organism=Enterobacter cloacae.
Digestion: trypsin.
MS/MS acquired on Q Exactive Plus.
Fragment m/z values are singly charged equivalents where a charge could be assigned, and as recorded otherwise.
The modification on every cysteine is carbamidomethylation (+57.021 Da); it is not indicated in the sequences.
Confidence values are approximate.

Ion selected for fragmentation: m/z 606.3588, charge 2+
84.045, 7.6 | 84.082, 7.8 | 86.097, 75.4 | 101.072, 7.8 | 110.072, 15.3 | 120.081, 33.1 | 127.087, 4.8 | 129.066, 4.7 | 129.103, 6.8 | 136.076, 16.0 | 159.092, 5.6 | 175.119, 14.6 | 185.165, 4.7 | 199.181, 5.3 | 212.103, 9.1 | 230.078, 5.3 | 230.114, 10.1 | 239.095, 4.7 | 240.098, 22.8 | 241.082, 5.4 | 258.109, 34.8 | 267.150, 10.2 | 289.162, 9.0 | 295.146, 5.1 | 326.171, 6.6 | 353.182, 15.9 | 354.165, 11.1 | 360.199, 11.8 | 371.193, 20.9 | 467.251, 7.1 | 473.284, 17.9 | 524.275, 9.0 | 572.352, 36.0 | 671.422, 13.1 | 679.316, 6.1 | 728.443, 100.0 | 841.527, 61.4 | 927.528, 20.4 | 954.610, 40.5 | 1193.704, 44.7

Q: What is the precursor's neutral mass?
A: 1210.703 Da. Working: subtract the proton mass 1.00728 from the m/z, then multiply by 2.

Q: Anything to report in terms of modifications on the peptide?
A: No, nothing to report.

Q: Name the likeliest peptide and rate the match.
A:
1. QEIIGVVLAGGR: 99%

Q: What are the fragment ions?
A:
84.045,imm. E-H2O
86.097,imm. L/I
101.072,a1
129.066,int. AG
175.119,y1
230.114,a2
240.098,b2-H2O
241.082,b2-NH3
258.109,b2
289.162,y3
353.182,b3-H2O
354.165,b3-NH3
360.199,y4
371.193,b3
467.251,b4-NH3
473.284,y5
524.275,b5-NH3
572.352,y6
671.422,y7
728.443,y8
841.527,y9
954.610,y10

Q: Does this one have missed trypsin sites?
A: Zero missed sites.